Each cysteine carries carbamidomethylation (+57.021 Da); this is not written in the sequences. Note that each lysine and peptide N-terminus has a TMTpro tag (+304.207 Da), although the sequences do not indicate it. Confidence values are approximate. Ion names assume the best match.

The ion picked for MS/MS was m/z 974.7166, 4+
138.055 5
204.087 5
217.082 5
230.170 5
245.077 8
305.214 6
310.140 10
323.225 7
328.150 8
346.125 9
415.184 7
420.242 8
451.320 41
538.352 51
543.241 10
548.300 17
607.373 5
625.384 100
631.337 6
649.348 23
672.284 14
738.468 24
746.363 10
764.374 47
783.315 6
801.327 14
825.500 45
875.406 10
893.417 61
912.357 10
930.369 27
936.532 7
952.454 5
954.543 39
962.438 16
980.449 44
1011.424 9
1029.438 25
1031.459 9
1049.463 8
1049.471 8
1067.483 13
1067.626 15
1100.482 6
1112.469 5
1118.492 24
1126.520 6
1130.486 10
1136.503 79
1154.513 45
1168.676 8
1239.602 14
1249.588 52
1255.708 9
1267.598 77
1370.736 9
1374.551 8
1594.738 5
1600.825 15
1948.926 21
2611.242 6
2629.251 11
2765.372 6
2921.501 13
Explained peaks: 451.320 = y1 +K; 538.352 = y2 +S; 625.384 = y3 +S; 738.468 = y4 +L; 825.500 = y5 +S; 954.543 = y6 +E; 1067.626 = y7 +L; 1168.676 = y8 +T; 1255.708 = y9 +S; 1370.736 = y10 +N[Deamidated]; 1600.825 = y12 +TE; 2629.251 = y21; 420.242 = b1 +D; 548.300 = b2 +Q; 649.348 = b3 +T; 764.374 = b4 +D; 893.417 = b5 +E; 980.449 = b6 +S; 1067.483 = b7 +S; 1154.513 = b8 +S; 1267.598 = b9 +L; 1594.738 = b12 +PTE; 607.373 = y3-H2O; 936.532 = y6-H2O; 2611.242 = y21-H2O; 631.337 = b3-H2O; 746.363 = b4-H2O; 875.406 = b5-H2O; 962.438 = b6-H2O; 1049.471 = b7-H2O; 1136.503 = b8-H2O; 1249.588 = b9-H2O; 952.454 = a6; 1126.520 = a8; 1239.602 = a9; 217.082 = TD internal; 245.077 = DE internal; 310.140 = PTE-H2O internal; 328.150 = PTE internal; 346.125 = TDE internal; 415.184 = PTES internal; 543.241 = PTESQ internal; 672.284 = PTESQE internal; 305.214 = tag ion
Leading candidate: DQTDESSSLPTESQEEEVTEN[Deamidated]STLESLSSK (prob. 0.95)
Calculated monoisotopic mass: 3894.8363 Da; Share of listed intensity explained: 82%; Cleavages seen: 21 of 29; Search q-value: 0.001; Protein match: Metabotropic glycine receptor (Gpr158, D4A6L0); Species: Rattus norvegicus; Measured neutral mass: 3894.837 Da; Residues whose order the peaks leave open: P10-E12, S13-V18, T19-E20

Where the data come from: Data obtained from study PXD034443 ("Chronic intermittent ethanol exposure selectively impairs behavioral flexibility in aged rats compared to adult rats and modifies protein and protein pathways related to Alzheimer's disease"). This one is from Rattus norvegicus. Recorded for this sample: material: hippocampus; time: aged (70 weeks old at start); tmt mix: ethanol gavage and water gavage rats; fraction: 24. Protease used: trypsin. The mass spectrometer used for acquisition was Q Exactive HF.